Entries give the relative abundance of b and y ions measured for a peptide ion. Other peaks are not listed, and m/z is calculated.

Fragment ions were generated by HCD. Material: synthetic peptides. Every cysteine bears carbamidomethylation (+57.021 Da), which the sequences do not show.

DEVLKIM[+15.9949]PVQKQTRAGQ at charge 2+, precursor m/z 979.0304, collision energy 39
147.076	2	y1
245.077	100	b2
344.145	60	b3
431.236	5	y4
457.229	10	b4
532.284	4	y5
556.812	2	y10^2
585.324	1	b5
660.342	6	y6
698.408	10	b6
788.437	8	y7
916.496	7	y8
1015.564	3	y9
1112.617	47	y10
1169.623	3	b10
1259.652	4	y11

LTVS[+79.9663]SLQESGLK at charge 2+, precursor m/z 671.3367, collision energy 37
147.113	100	y1
215.139	87	b2
260.197	29	y2
317.218	32	y3
404.250	92	y4
533.293	71	y5
661.352	77	y6
774.436	47	y7
861.468	40	y8
1028.466	22	y9

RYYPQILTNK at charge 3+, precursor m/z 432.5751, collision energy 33
147.113	42	y1
261.156	24	y2
320.172	19	b2
362.203	27	y3
407.245	2	y7^2
475.287	28	y4
483.235	100	b3
580.288	3	b4
588.372	13	y5
708.346	30	b5
716.430	2	y6

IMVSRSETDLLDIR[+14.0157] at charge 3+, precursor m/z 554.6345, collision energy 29
189.135	2	y1
245.132	11	b2
302.219	31	y2
417.246	6	y3
510.245	2	b9^2
530.330	6	y4
643.414	4	y5
659.852	14	y11^2
709.386	100	y12^2
758.441	3	y6
774.906	54	y13^2
803.408	1	b7
859.488	2	y7
1019.483	7	b9
1132.567	3	b10